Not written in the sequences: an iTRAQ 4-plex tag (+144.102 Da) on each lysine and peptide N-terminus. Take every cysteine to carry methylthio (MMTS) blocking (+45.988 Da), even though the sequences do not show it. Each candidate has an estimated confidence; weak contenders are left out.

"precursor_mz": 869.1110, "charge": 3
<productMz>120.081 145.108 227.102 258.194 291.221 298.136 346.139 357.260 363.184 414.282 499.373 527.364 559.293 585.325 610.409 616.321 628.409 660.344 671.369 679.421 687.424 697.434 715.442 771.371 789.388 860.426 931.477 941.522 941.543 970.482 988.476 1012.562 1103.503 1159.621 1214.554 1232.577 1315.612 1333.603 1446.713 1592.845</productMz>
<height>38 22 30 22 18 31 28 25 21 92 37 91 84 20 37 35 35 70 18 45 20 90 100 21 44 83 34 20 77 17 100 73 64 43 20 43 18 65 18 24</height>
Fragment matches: 363.184 [y3], 559.293 [y5], 660.344 [y6], 789.388 [y7], 860.426 [y8], 931.477 [y9], 988.476 [y10], 1103.503 [y11], 1232.577 [y12], 1333.603 [y13], 1446.713 [y14], 258.194 [b1], 357.260 [b2], 414.282 [b3], 527.364 [b4], 628.409 [b5], 715.442 [b6], 941.543 [b8], 1012.562 [b9], 771.371 [y7-H2O], 970.482 [y10-H2O], 1214.554 [y12-H2O], 1315.612 [y13-H2O], 610.409 [b5-H2O], 697.434 [b6-H2O], 499.373 [a4], 227.102 [internal PE], 120.081 [imm F], 145.108 [cleaved tag]
ID: LVGITSPEAFLTEDGAAETPVMGR - confident, 99%
PTMs: only the fixed ones
Error: -4.4 ppm
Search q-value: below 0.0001
Protein: Translation initiation factor IF-2 (infB, B7J4D4)
Species: Acidithiobacillus ferrooxidans
Order not shown by the fragments: P7-E8, P20-V21, M22-R24

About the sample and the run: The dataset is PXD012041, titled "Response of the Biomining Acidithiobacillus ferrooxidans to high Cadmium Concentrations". The analysed material came from Acidithiobacillus ferrooxidans ATCC 53993. Sample details: strain: ATCC 53993; material: cells; itraq mix: control (114), adapted to 100 mM CdSO4 (115), 60 min shock in 75 mM CdSO4 (116). The protease here was trypsin. Data acquired on TripleTOF 5600.